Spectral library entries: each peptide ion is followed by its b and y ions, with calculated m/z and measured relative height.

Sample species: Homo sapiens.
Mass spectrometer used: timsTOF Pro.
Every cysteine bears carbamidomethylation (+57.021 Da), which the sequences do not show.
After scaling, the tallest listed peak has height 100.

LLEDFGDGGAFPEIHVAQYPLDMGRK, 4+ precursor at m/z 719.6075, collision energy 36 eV
227.175	18	b2
360.235	73	y3
408.723	82	y7 2+
471.245	56	b4
491.276	86	y4
606.303	88	y5
618.313	47	b5
639.337	71	y11 2+
707.867	68	y12 2+
719.387	50	y6
764.409	54	y13 2+
790.362	50	b7
816.440	100	y7
828.930	52	y14 2+
877.456	48	y15 2+
884.931	55	b17 2+
904.405	29	b9
950.991	79	y16 2+
975.442	18	b10
979.503	56	y8
1043.531	88	y19 2+
1101.044	49	y20 2+
1107.562	47	y9
1122.510	21	b11
1129.555	44	y21 2+
1178.599	29	y10
1414.726	18	y12

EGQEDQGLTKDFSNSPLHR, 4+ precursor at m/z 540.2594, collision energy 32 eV
425.262	79	y3
522.315	71	y4
536.762	72	y9 2+
609.347	58	y5
723.390	87	y6
800.416	100	y14 2+
810.422	79	y7
1072.517	54	y9

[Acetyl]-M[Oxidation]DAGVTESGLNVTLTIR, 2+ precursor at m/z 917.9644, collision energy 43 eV
305.080	18	b2
376.117	25	b3
389.251	34	y3
433.139	100	b4
502.335	26	y4
532.207	18	b5
603.382	22	y5
633.255	32	b6
702.451	30	y6
762.297	24	b7
816.494	23	y7
849.329	14	b8
906.351	17	b9
929.578	21	y8
986.599	57	y9
1073.631	14	y10
1202.674	14	y11
1232.546	25	b12
1303.722	25	y12
1459.812	22	y14

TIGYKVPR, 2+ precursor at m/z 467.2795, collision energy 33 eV
272.160	14	b3
371.240	25	y3
499.335	26	y4
662.387	22	b6
662.398	21	y5
719.420	100	y6
832.504	36	y7

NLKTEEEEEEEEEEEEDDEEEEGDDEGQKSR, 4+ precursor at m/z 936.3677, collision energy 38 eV
457.277	26	b4
560.747	83	y10 2+
575.326	54	y5
586.320	34	b5
616.270	69	b10 2+
680.791	100	b11 2+
689.789	42	y12 2+
704.369	20	y6
715.362	21	b6
745.312	63	b12 2+
809.834	81	b13 2+
819.396	52	y7
844.405	26	b7
869.338	13	y15 2+
874.355	61	b14 2+
933.859	51	y16 2+
938.876	21	b15 2+
973.447	16	b8
991.444	22	y9
998.380	70	y17 2+
1062.902	50	y18 2+
1102.490	38	b9
1127.423	64	y19 2+
1191.944	44	y20 2+
1231.532	6	b10
1311.989	52	b21 2+
1320.987	65	y22 2+
1360.575	30	b11

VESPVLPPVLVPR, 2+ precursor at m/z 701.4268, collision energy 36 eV
272.172	64	y2
484.324	17	y4
512.271	83	b5
583.393	43	y5
625.356	42	b6
680.445	46	y6
777.498	100	y7
890.582	48	y8
989.651	28	y9
1086.703	22	y10
1173.735	51	y11

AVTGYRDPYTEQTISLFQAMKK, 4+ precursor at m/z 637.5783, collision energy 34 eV
376.710	82	y6 2+
476.768	100	y8 2+
477.285	58	y4
583.834	34	y10 2+
605.344	58	y5
627.293	67	b11 2+
647.863	88	y11 2+
741.847	59	b13 2+
752.412	67	y6
763.373	94	b7
841.905	65	b15 2+
860.426	9	b8
865.496	73	y7
952.528	54	y8
1023.489	8	b9
1065.613	36	y9
1124.537	51	b10
1166.660	54	y10
1423.761	43	y12

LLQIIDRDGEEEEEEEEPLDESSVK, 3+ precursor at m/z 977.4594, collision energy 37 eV
437.729	77	y8 2+
468.318	49	b4
502.251	73	y9 2+
641.836	87	b11 2+
664.315	37	y6
706.357	79	b12 2+
760.336	69	y13 2+
770.878	56	b13 2+
835.399	64	b14 2+
852.530	45	b7
874.452	65	y8
899.921	100	b15 2+
964.442	51	b16 2+
967.557	40	b8
1003.494	49	y9
1028.963	67	b17 2+
1077.490	88	b18 2+
1132.537	36	y10
1175.488	55	y20 2+
1232.030	56	y21 2+
1261.579	43	y11
1288.572	14	y22 2+
1352.601	55	y23 2+

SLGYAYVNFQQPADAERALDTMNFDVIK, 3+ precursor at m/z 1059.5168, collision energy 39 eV
421.208	82	b4
492.245	61	b5
655.309	44	b6
754.377	20	b7
811.914	49	y14 2+
868.420	7	b8
869.427	42	y15 2+
953.472	70	y17 2+
967.492	36	y8
1015.488	66	b9
1017.502	43	y18 2+
1048.016	35	b19 2+
1081.531	29	y19 2+
1082.519	100	y9
1105.529	78	b20 2+
1143.547	17	b10
1155.065	30	y20 2+
1156.053	95	b21 2+
1212.087	64	y21 2+
1261.621	44	y22 2+
1343.152	54	y23 2+
1378.671	66	y24 2+

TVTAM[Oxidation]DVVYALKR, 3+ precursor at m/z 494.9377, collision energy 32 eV
482.285	100	y8 2+
650.398	95	y5
734.339	48	b7
749.467	88	y6
848.535	43	y7
963.562	52	y8